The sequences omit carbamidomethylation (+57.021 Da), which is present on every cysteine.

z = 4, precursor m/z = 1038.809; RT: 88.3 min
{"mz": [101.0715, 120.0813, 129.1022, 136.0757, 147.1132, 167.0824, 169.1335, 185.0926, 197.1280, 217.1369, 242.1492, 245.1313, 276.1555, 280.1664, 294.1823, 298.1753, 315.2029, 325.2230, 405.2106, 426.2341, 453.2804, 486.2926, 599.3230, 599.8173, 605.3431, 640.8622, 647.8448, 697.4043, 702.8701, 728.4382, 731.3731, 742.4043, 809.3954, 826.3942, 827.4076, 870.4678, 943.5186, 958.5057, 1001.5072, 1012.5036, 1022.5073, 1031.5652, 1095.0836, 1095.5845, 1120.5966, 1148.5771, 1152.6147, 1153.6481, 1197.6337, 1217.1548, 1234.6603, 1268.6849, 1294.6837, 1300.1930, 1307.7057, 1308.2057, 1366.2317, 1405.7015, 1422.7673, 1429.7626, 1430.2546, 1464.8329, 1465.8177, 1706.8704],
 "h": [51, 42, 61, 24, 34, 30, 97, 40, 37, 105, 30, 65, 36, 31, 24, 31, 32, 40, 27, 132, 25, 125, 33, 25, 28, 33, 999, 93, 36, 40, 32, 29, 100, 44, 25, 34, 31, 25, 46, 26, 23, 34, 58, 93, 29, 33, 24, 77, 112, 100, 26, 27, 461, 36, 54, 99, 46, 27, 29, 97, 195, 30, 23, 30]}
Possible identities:
* IMPVKQPYYLQTQDPIKLFEPSLQPPVMQQQPLEK 0.90
Chemical formula: C192H303N45O53S2; Intensity explained: 77%; Bond coverage: 14 of 34; Taxon: Homo sapiens; Observed mass: 4151.207 Da; Order not fixed by the main ion series: I1-M2, P3-Q6, P7-Y9, L10-I16, K17-F19, P21-Q24, P26-V27, P32-L33
Ions assigned:
m/z 101.0715: immonium Q
m/z 120.0813: immonium F
m/z 129.1022: y1-H2O
m/z 136.0757: immonium Y
m/z 147.1132: y1
m/z 167.0824: internal-PS-H2O
m/z 169.1335: internal-PV-CO
m/z 185.0926: internal-PS
m/z 197.1280: internal-PV
m/z 217.1369: a2
m/z 242.1492: internal-LQ
m/z 245.1313: b2
m/z 276.1555: y2
m/z 280.1664: internal-PSL-H2O
m/z 294.1823: internal-PPV
m/z 298.1753: internal-PSL
m/z 325.2230: internal-PVK
m/z 405.2106: internal-YLQ
m/z 426.2341: internal-PSLQ
m/z 453.2804: internal-PVKQ
m/z 486.2926: y4
m/z 599.3230: y10^2
m/z 647.8448: y11^2
m/z 697.4043: b6
m/z 702.8701: y12-H2O^2
m/z 728.4382: internal-PIKLFE
m/z 742.4043: y6
m/z 870.4678: y7
m/z 958.5057: b16^2
m/z 1001.5072: y8
m/z 1120.5966: b9
m/z 1152.6147: b19^2
m/z 1197.6337: y10
m/z 1217.1548: b20^2
m/z 1294.6837: y11
m/z 1300.1930: b22-H2O^2
m/z 1405.7015: y12-NH3
m/z 1429.7626: b24^2
m/z 1430.2546: b24^2 M+1

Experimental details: Organism: Homo sapiens. Sample conditions: extract: whole proteome; method: triplex SILAC (light/medium/heavy), basic reversed-phase fractionation, Q Exactive; silac mix: light DMSO, medium lenalidomide 1 uM, heavy lenalidomide 10 uM; fraction: 06. Proteolysis: trypsin. Dissociation method: HCD.